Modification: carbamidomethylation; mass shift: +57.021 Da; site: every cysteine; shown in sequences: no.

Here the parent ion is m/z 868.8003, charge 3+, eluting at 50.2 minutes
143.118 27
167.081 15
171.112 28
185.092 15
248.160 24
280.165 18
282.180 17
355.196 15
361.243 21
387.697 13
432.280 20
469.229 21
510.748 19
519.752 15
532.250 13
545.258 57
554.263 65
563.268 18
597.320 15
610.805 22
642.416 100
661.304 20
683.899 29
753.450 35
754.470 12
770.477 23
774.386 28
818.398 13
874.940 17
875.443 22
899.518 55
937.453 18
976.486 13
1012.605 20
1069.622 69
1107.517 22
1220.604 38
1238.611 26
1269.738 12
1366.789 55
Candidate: (ac)-SLHGSHLYTSLPSLGLEQPLALTK
How sure: confident, 99%
Theoretical neutral mass: 2603.3959 Da
Precursor mass error: -6.5 ppm
Intensity explained: 85%
Backbone bonds with an ion: 15 of 23
Organism: Homo sapiens
Observed mass: 2603.379 Da
Stretches of unproven order: S1-H6, S13-L14, P19-L20, T23-K24
Annotated peaks:
- 143.12: int LG-CO
- 167.08: int PS-H2O
- 171.11: int LG
- 185.09: int PS
- 248.16: y2
- 282.18: int PLA
- 355.20: int PSLG
- 361.24: y3
- 387.70: b7++
- 432.28: y4
- 469.23: b8++
- 510.75: b9-H2O++
- 519.75: b9++
- 554.26: b10-H2O++
- 563.27: b10++
- 597.32: int PSLGLE
- 610.81: b11-H2O++
- 642.42: y6
- 661.30: b6
- 683.90: y13++
- 753.45: y7-NH3
- 770.48: y7
- 774.39: b7
- 899.52: y8
- 937.45: b8
- 1012.61: y9
- 1069.62: y10
- 1107.52: b10-H2O
- 1220.60: b11-H2O
- 1238.61: b11
- 1269.74: y12
- 1366.79: y13

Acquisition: The sample was taken from Homo sapiens. The fragmentation method was HCD.